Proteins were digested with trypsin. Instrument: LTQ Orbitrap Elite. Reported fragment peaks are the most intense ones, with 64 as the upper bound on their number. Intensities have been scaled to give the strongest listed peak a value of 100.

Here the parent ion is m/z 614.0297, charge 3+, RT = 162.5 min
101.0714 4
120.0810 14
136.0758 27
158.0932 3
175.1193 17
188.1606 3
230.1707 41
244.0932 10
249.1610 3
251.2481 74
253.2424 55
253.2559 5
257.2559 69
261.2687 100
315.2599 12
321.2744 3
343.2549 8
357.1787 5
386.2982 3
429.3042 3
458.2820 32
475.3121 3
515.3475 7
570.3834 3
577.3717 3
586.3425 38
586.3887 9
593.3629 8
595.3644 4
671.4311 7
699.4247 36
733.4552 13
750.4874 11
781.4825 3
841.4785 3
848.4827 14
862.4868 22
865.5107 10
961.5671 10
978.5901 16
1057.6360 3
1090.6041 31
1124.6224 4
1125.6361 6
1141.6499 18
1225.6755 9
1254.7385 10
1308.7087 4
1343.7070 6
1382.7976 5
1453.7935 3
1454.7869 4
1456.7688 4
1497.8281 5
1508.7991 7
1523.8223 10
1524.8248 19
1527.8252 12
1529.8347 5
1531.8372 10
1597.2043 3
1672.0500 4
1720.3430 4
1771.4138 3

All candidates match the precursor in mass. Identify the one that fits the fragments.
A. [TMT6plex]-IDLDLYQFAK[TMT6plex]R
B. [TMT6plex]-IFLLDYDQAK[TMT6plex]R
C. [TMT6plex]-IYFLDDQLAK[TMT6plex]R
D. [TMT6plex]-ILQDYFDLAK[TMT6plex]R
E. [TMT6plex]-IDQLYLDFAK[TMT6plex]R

Chosen: E ([TMT6plex]-IDQLYLDFAK[TMT6plex]R).

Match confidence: 99%
Peak annotations: imm Q (101.0714), imm F (120.0810), imm Y (136.0758), y1-NH3 (158.0932), y1 (175.1193), intact tag (230.1707), internal DQ (244.0932), a1 (315.2599), b1 (343.2549), internal DQL (357.1787), internal AK[TMT6plex] (429.3042), b2 (458.2820), y2-NH3 (515.3475), b3 (586.3425), y3-NH3 (586.3887), a4 (671.4311), b4 (699.4247), y4-NH3 (733.4552), y4 (750.4874), y5-NH3 (848.4827), b5 (862.4868), y5 (865.5107), y6-NH3 (961.5671), y6 (978.5901), b7 (1090.6041), y7-NH3 (1124.6224), y7 (1141.6499), y8 (1254.7385), b9 (1308.7087), y9 (1382.7976), y10 (1497.8281)